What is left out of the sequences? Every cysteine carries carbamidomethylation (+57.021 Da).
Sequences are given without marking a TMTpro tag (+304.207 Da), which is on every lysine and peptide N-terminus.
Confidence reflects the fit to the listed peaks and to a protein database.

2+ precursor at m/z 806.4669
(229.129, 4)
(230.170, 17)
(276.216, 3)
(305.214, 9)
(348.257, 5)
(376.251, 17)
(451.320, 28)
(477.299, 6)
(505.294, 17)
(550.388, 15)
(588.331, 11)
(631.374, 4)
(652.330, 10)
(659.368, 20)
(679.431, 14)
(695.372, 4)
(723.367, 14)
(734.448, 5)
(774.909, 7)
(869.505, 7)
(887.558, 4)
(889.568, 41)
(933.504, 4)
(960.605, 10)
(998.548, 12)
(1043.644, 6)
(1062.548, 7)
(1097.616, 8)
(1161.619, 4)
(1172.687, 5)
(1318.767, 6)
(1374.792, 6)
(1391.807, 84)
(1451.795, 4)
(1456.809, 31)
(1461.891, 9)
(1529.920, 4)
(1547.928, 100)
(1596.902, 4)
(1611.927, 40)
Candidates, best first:
1) AEM[Oxidation]APIEVK	almost certain, 99%
Modified residues: oxidation on M3; Formula: C59[13C]14H124N12[15N]4O21S; Calculated mass: 1610.9199 Da; Share of listed intensity explained: 52%; Residues whose order the peaks leave open: P5-I6
Annotation:
(229.129, 4) ?
(230.170, 17) ?
(276.216, 3) ?
(305.214, 9) cleaved tag
(348.257, 5) a1
(376.251, 17) b1
(451.320, 28) y1
(477.299, 6) a2
(505.294, 17) b2
(550.388, 15) y2
(588.331, 11) b3-CH4SO
(631.374, 4) ?
(652.330, 10) b3
(659.368, 20) b4-CH4SO
(679.431, 14) y3
(695.372, 4) a4
(723.367, 14) b4
(734.448, 5) ?
(774.909, 7) ?
(869.505, 7) b6-CH4SO
(887.558, 4) ?
(889.568, 41) y5
(933.504, 4) b6
(960.605, 10) y6
(998.548, 12) b7-CH4SO
(1043.644, 6) y7-CH4SO
(1062.548, 7) b7
(1097.616, 8) b8-CH4SO
(1161.619, 4) b8
(1172.687, 5) y8-CH4SO
(1318.767, 6) ?
(1374.792, 6) ?
(1391.807, 84) ?
(1451.795, 4) ?
(1456.809, 31) ?
(1461.891, 9) ?
(1529.920, 4) ?
(1547.928, 100) ?
(1596.902, 4) ?
(1611.927, 40) p

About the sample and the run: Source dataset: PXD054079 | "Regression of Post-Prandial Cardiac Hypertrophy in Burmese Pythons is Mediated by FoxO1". Sample source (organism): Python bivittatus. Conditions of this sample: material: heart ventricle tissue; mixed: pooled feeding timepoints (TMT multiplex). The protease used was trypsin. The data come from Q Exactive HF-X. These are deconvoluted peaks, so an ion of higher charge, the precursor included, can appear at its 1+ m/z.